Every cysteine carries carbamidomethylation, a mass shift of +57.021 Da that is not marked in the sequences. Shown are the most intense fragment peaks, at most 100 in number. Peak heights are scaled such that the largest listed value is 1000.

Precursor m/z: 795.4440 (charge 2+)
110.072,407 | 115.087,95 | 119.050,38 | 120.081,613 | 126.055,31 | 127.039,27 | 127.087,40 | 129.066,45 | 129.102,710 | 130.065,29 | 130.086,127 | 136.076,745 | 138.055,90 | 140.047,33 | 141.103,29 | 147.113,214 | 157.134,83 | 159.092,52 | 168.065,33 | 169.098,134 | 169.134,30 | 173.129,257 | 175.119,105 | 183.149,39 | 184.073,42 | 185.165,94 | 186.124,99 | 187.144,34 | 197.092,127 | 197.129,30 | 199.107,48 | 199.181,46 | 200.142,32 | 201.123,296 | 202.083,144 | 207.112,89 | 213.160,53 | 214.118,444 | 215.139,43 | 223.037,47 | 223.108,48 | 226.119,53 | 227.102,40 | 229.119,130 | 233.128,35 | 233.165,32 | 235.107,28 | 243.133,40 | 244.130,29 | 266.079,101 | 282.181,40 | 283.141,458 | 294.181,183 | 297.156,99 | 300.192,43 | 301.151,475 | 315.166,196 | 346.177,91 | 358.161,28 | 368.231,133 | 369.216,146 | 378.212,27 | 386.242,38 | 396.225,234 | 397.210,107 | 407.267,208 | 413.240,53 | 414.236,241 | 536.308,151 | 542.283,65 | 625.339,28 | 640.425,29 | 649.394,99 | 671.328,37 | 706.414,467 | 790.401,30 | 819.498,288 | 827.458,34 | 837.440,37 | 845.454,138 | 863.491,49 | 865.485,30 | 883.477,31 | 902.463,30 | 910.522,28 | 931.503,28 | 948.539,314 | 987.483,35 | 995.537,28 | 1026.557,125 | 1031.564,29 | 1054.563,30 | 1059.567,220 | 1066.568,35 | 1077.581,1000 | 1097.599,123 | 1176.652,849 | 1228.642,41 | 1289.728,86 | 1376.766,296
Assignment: VNSLVEELGLELFK
Estimated confidence: confident, 99%
Modified residues: none
Elemental formula: C73H120N16O23
Calculated mass: 1588.8712 Da
Explained intensity: 70%
Bonds covered: 12 of 13
Species: Nematostella vectensis
Residues whose order the peaks leave open: V1-N2
Matched peaks: 120.08 -> imm F | 129.10 -> y1-H2O+ | 130.09 -> y1-NH3+ | 147.11 -> y1+ | 173.13 -> internal-SL-CO | 184.07 -> internal-NS-H2O | 185.17 -> internal-LV-CO | 186.12 -> a2+ | 197.09 -> b2-NH3+ | 201.12 -> internal-SL | 202.08 -> internal-NS | 213.16 -> internal-LV | 214.12 -> b2+ | 215.14 -> internal-EL-CO | 229.12 -> internal-VE | 243.13 -> internal-EL | 282.18 -> internal-SLV-H2O | 283.14 -> b3-H2O+ | 294.18 -> y2+ | 297.16 -> internal-NSL-H2O | 300.19 -> internal-SLV | 301.15 -> b3+ | 315.17 -> internal-NSL | 358.16 -> internal-VEE | 386.24 -> a4+ | 396.23 -> b4-H2O+ | 397.21 -> b4-NH3+ | 407.27 -> y3+ | 413.24 -> internal-ELGL | 414.24 -> b4+ | 536.31 -> y4+ | 649.39 -> y5+ | 706.41 -> y6+ | 819.50 -> y7+ | 948.54 -> y8+ | 1059.57 -> y9-H2O+ | 1077.58 -> y9+ | 1176.65 -> y10+ | 1289.73 -> y11+ | 1376.77 -> y12+

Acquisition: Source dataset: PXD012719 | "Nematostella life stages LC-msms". Sample origin: Nematostella vectensis. Proteolytic enzyme: trypsin. Acquisition was done on Q Exactive. Where isotope peaks gave a fragment's charge, it was converted to its singly charged m/z.